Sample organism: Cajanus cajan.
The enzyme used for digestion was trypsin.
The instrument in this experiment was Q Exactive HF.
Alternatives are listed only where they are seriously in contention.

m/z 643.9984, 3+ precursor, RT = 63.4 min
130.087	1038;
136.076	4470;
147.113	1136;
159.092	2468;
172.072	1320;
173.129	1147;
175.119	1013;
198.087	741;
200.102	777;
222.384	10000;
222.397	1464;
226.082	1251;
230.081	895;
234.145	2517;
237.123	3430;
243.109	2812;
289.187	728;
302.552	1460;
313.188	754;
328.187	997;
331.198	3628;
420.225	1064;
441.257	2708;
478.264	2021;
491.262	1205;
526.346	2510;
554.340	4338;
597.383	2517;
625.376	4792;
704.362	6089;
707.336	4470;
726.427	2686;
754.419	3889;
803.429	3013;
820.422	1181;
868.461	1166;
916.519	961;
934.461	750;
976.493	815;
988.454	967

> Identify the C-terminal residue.
Lysine (K).

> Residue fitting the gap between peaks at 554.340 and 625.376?
The gap is 71.036, which matches alanine (A), residue mass 71.037.

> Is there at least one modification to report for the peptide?
None to report.

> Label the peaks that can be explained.
147.113: y1, 234.145: y2, 420.225: y3, 491.262: y4, 707.336: y6, 820.422: y7, 934.461: y8, 441.257: b5, 554.340: b6, 625.376: b7, 313.188: b7++, 754.419: b8, 868.461: b9, 130.087: y1-NH3, 526.346: a6, 597.383: a7, 726.427: a8, 159.092: immonium W

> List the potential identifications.
RVGAGLAENQNLSEAWSK
Est. probability: 99%

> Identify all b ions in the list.
b5, b6, b7, b8 and b9.

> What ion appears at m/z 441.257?
That peak, m/z 441.257, is b5: the first 5 residues (RVGAG), charge 1+.

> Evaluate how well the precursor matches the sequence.
We calculate m/z 643.9974, so the error is +1.5 ppm.